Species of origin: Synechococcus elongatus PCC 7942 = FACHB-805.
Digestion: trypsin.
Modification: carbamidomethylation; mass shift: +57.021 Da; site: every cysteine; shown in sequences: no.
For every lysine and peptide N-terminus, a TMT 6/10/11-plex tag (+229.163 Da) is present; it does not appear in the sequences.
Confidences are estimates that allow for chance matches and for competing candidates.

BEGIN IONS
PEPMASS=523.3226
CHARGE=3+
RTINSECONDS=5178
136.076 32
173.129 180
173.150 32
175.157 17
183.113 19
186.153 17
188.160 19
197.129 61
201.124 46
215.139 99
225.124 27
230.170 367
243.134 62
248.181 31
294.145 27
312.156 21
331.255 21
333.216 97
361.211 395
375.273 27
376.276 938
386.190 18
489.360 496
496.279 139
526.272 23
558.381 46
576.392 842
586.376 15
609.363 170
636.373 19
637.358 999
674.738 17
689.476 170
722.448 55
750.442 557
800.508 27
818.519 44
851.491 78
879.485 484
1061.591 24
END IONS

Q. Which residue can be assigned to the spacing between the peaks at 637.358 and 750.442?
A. The spacing comes out at 113.084. That corresponds to leucine or isoleucine (L/I), residue mass 113.084.

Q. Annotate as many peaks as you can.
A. 136.076 (immonium Y) | 173.129 (internal IS-CO) | 183.113 (internal IS-H2O) | 201.124 (internal IS) | 215.139 (internal LE-CO) | 225.124 (internal LE-H2O) | 230.170 (tag ion) | 243.134 (internal LE) | 333.216 (a1) | 361.211 (b1) | 376.276 (y1) | 489.360 (y2) | 496.279 (a2) | 558.381 (y3-H2O) | 576.392 (y3) | 609.363 (a3) | 637.358 (b3) | 689.476 (y4) | 722.448 (a4) | 750.442 (b4) | 800.508 (y5-H2O) | 818.519 (y5) | 851.491 (a5) | 879.485 (b5) | 1061.591 (b7-H2O)

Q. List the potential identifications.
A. MYILEISLK [near certain, 99%]

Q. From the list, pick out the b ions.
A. b1, b3, b4 and b5.

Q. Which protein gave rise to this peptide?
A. UPF0367 protein Synpcc7942_1638 (Synpcc7942_1638, Q31MQ1), residues 1 to 9; number of other genes with the same peptide: 1.

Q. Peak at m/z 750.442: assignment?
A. Ion b4 is the peak at m/z 750.442: the first 4 residues (MYIL), charge 1+.